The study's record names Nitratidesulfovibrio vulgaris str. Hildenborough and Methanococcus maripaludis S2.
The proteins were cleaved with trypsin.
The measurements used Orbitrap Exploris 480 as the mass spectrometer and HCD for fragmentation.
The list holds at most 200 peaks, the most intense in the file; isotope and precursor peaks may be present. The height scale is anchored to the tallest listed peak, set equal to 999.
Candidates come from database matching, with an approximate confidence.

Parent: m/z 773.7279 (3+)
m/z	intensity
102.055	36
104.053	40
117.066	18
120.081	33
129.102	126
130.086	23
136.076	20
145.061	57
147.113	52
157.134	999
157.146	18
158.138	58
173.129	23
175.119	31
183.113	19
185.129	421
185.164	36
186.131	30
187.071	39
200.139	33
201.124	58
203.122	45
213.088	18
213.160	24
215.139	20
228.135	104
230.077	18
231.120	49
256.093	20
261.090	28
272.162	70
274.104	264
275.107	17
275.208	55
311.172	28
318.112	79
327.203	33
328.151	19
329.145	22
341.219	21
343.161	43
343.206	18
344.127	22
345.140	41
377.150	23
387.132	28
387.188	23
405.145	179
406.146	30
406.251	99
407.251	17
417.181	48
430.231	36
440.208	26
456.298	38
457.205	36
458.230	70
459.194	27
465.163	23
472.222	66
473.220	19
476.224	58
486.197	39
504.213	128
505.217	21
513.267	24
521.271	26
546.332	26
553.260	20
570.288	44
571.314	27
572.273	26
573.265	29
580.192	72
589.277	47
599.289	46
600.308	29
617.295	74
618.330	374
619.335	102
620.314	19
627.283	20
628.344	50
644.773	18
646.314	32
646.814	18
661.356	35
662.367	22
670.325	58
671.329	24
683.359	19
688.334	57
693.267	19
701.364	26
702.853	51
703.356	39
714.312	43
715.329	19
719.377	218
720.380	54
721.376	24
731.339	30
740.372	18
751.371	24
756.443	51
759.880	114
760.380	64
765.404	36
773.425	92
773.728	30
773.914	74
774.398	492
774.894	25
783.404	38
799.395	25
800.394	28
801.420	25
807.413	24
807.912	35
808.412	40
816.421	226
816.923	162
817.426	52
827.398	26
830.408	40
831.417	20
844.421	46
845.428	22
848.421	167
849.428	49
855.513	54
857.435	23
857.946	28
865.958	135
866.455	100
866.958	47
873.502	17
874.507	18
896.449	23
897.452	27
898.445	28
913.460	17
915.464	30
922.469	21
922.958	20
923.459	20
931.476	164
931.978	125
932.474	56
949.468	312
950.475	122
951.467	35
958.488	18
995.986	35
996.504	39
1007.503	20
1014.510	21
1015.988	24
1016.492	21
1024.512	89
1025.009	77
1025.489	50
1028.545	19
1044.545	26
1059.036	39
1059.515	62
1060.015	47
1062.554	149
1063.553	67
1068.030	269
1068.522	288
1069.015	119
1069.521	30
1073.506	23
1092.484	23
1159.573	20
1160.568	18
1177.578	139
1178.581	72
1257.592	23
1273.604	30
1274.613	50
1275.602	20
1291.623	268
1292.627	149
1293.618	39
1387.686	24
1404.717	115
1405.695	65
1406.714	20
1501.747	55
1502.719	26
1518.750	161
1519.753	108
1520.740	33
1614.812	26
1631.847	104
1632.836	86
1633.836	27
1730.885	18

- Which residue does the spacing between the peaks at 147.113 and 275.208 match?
  The residue matching the gap of 128.095 is lysine (K), residue mass 128.095.

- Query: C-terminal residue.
  Lysine, i.e. K.

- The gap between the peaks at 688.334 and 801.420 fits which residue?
  The gap equals 113.086 and corresponds to leucine or isoleucine (L/I), which has a residue mass of 113.084.

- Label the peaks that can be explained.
  147.113 -> y1 +K, 275.208 -> y2 +K, 406.251 -> y3 +M, 521.271 -> y4 +D, 618.330 -> y5 +P, 719.377 -> y6 +T, 848.421 -> y7 +E, 949.468 -> y8 +T, 1062.554 -> y9 +L, 1177.578 -> y10 +D, 1291.623 -> y11 +N, 646.314 -> y11++, 1404.717 -> y12 +L, 702.853 -> y12++, 1518.750 -> y13 +N, 759.880 -> y13++, 1631.847 -> y14 +L, 816.421 -> y14++, 865.958 -> y15++ +V, 931.476 -> y16++ +M, 1024.512 -> y18++ +GE, 1068.030 -> y19++ +S, 185.129 -> b2 +AL, 272.162 -> b3 +S, 458.230 -> b5 +GE, 688.334 -> b7 +MV, 801.420 -> b8 +L, 915.464 -> b9 +N, 1028.545 -> b10 +L, 129.102 -> y1-H2O, 130.086 -> y1-NH3, 701.364 -> y6-H2O, 830.408 -> y7-H2O, 1044.545 -> y9-H2O, 1159.573 -> y10-H2O, 1273.604 -> y11-H2O, 1387.686 -> y12-NH3, 751.371 -> y13-NH3++, 1614.812 -> y14-NH3, 807.413 -> y14-H2O++, 807.912 -> y14-NH3++, 857.435 -> y15-NH3++, 922.469 -> y16-H2O++, 922.958 -> y16-NH3++, 1015.988 -> y18-NH3++, 1059.515 -> y19-NH3++, 311.172 -> b4-H2O, 670.325 -> b7-H2O, 783.404 -> b8-H2O, 897.452 -> b9-H2O, 898.445 -> b9-NH3, 157.134 -> a2, 430.231 -> a5, 773.425 -> a8, 773.728 -> parent+++, 117.066 -> internal SG-CO, 145.061 -> internal SG, 173.129 -> internal LS-CO, 183.113 -> internal LS-H2O, 185.164 -> internal VL-CO, 187.071 -> internal GE, 200.139 -> internal LN-CO, 201.124 -> internal LS, 213.088 -> internal PD, 213.160 -> internal VL, 215.139 -> internal LT, 228.135 -> internal LN, 230.077 -> internal ND, 256.093 -> internal SGE-H2O, 261.090 -> internal EM, 274.104 -> internal SGE, 318.112 -> internal GEM, 327.203 -> internal VLN, 328.151 -> internal ETP, 341.219 -> internal LNL, 343.161 -> internal LND, 344.127 -> internal PDM, 387.188 -> internal LSGE, 405.145 -> internal SGEM, 417.181 -> internal GEMV, 457.205 -> internal NLND, 472.222 -> internal PDMK, 102.055 -> immonium E, 104.053 -> immonium M, 158.138 -> a2 isotope, 186.131 -> b2 isotope, 275.107 -> internal SGE isotope, 406.146 -> internal SGEM isotope, 407.251 -> y3 isotope, 619.335 -> y5 isotope, 646.814 -> y11++ isotope, 671.329 -> b7-H2O isotope, 703.356 -> y12++ isotope, 720.380 -> y6 isotope, 760.380 -> y13++ isotope, 808.412 -> y14-NH3++ isotope, 816.923 -> y14++ isotope, 817.426 -> y14++ 2nd isotope, 831.417 -> y7-H2O isotope, 849.428 -> y7 isotope, 866.455 -> y15++ isotope, 866.958 -> y15++ 2nd isotope, 923.459 -> y16-NH3++ isotope, 931.978 -> y16++ isotope, 932.474 -> y16++ 2nd isotope, 950.475 -> y8 isotope, 1016.492 -> y18-NH3++ isotope, 1025.009 -> y18++ isotope, 1060.015 -> y19-NH3++ isotope, 1063.553 -> y9 isotope, 1068.522 -> y19++ isotope, 1069.015 -> y19++ 2nd isotope, 1069.521 -> y19++ 3rd isotope, 1160.568 -> y10-H2O isotope, 1178.581 -> y10 isotope, 1292.627 -> y11 isotope, 1519.753 -> y13 isotope

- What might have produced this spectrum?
  ALSGEMVLNLNDLTETPDMKK
Estimated probability: 0.99

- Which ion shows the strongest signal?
  The m/z 157.134 peak is a2, meaning the first 2 residues (AL), charge 1+, minus CO.

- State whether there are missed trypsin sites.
  Total missed: 1 (after K20).